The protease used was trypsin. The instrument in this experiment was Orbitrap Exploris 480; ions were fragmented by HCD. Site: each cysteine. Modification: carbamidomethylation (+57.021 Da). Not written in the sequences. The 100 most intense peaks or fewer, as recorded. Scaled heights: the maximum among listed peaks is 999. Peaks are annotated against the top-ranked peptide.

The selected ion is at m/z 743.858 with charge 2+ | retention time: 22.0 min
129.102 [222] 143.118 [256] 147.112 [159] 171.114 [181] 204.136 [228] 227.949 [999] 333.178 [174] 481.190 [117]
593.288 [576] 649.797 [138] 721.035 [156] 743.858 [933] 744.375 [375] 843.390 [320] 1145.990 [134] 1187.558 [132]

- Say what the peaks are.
  147.11 y(1) +K, 204.14 y(2) +G, 333.18 y(3) +E, 593.29 y(5) +PY, 843.39 y(7) +SY, 1187.56 y(10) +SEK, 171.11 b(2) +GL, 129.10 y(1)-H2O, 649.80 y(11)-H2O^2+, 143.12 a(2), 743.86 parent^2+

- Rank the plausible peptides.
  GLESEKSYPYEGK (confidence 0.99)